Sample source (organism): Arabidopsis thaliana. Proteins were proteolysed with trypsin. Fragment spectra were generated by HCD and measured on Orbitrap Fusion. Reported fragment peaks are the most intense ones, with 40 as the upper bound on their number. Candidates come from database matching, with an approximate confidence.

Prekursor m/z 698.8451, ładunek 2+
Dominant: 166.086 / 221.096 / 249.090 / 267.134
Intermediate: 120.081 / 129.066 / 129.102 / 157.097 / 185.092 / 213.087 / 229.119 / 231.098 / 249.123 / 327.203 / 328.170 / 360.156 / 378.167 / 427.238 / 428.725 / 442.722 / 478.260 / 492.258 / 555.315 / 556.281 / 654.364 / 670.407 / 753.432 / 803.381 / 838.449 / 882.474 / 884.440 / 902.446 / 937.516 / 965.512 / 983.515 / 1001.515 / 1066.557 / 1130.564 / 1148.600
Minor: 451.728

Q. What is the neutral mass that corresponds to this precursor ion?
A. Mass (neutral) 1395.676 Da, computed as (m/z − 1.00728) × 2.

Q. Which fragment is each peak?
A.
ion	m/z
imm. F	120.081
y1	166.086
b2-CH4SO	185.092
ET-H2O internal	213.087
a2	221.096
VE internal	229.119
ET internal	231.098
b2	249.090
y2-H2O	249.123
y2	267.134
PTK internal	327.203
PMV internal	328.170
y3-H2O	378.167
PMVV internal	427.238
b8-H2O++	442.722
b8++	451.728
b9-H2O++	492.258
PMVVE internal	556.281
PTKPMV internal	654.364
b7	803.381
b8-CH4SO	838.449
b8-H2O	884.440
b8	902.446
b9-CH4SO	937.516
b9-H2O	983.515
b9	1001.515
b10-CH4SO	1066.557
b10	1130.564
y10	1148.600

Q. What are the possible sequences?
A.
* M[+15.9949]TPTKPMVVETF (0.99)